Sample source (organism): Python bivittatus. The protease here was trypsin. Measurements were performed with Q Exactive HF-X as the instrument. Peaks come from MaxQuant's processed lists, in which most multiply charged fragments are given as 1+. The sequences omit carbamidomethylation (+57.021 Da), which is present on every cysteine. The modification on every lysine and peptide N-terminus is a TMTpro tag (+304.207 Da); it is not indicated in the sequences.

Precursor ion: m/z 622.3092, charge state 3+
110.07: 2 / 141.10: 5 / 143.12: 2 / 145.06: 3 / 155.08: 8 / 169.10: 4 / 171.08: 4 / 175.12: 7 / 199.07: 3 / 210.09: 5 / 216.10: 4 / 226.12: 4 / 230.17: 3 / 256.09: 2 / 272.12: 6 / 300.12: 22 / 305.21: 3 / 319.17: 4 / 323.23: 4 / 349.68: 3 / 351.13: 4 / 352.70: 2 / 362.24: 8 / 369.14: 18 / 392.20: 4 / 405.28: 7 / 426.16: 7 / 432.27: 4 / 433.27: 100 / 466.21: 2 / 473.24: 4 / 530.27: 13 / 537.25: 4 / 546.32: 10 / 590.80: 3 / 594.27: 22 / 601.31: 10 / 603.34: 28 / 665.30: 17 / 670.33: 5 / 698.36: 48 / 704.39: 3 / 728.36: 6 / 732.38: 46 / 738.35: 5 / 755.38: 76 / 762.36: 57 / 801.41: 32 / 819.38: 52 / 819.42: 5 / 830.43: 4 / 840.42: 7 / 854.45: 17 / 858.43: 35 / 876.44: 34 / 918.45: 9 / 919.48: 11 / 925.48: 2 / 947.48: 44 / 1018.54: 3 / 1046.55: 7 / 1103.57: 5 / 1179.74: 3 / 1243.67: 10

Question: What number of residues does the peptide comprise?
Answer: It contains 18 residues.

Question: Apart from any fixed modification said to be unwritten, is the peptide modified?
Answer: Yes, the peptide bears oxidation on P3 and oxidation on M15.

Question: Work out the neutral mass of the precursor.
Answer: The value is 1863.906 Da, the product of (m/z − 1.00728) and 3.

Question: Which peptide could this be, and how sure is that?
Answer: GAP[Oxidation]GESGAVGPAGAM[Oxidation]GSR (90%)

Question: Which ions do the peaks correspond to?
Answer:
internal PA-CO 141.10
internal SG 145.06
internal GP 155.08
internal PA 169.10
internal P[Oxidation]G 171.08
y1 175.12
internal SGA 216.10
internal GPA 226.12
internal P[Oxidation]GE 300.12
whole tag 305.21
y3 319.17
b1 362.24
a2 405.28
b2 433.27
y4 466.21
y5-CH4SO 473.24
y6-CH4SO 530.27
y5 537.25
b3 546.32
y6 594.27
y7-CH4SO 601.31
b4 603.34
y7 665.30
y8-CH4SO 698.36
a5 704.39
b5 732.38
y9-CH4SO 755.38
y8 762.36
b6-H2O 801.41
y9 819.38
b6 819.42
y10-CH4SO 854.45
b7-H2O 858.43
b7 876.44
y10 918.45
a8 919.48
y11-CH4SO 925.48
b8 947.48
a9 1018.54
b9 1046.55
b10 1103.57

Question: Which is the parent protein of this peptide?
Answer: Collagen alpha-2(I) chain isoform X1 (COL1A2, A0A9F2Q3R5), residues 591 to 608.

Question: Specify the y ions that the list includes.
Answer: y1, y3, y4, y5, y6, y7, y8, y9 and y10.